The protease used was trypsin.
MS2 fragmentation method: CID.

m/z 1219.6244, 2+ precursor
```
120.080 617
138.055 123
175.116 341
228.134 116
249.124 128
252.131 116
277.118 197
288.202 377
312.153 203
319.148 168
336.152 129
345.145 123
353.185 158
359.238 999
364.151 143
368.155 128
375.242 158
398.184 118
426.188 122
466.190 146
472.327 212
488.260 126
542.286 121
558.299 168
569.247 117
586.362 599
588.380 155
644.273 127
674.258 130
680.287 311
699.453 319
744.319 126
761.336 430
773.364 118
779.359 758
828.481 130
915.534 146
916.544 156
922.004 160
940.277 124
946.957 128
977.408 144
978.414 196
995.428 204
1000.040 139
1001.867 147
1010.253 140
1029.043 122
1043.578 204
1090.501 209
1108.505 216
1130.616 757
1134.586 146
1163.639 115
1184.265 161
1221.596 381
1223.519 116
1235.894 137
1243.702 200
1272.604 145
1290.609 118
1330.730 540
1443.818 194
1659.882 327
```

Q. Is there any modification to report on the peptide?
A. No, nothing to report.

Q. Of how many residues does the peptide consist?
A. Number of residues: 22.

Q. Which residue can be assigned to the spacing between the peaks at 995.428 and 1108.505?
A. A gap of 113.077 fits leucine or isoleucine (L/I), residue mass 113.084.

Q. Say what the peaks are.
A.
359.238,y3
779.359,b7
1130.616,y10
120.080,imm F
586.362,y5
1330.730,y12
761.336,b7-H2O
288.202,y2
175.116,y1
1659.882,y15
699.453,y6
680.287,b6
1108.505,b10
472.327,y4
1090.501,b10-H2O
1043.578,y9
995.428,b9
1243.702,y11
277.118,int FE
978.414,b9-NH3
1443.818,y13
916.544,y8+i
915.534,y8
977.408,b9-H2O
364.151,int FES
828.481,y7
336.152,b3
249.124,int TF
1290.609,b12-H2O
228.134,int QV

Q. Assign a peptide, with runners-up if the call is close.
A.
1) STFESQVSEISISQSEINLALR - 99%

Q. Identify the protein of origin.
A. aldehyde dehydrogenase [NAD(P)(+)] (ALDH3B1, A0A8D0TLL1), residues 131 to 152 (other genes whose proteins hold it: 11).

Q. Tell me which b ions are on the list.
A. b3, b6, b7, b9 and b10.

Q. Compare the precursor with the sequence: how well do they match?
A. The m/z should be 1219.6241 in theory, so the error is +0.2 ppm.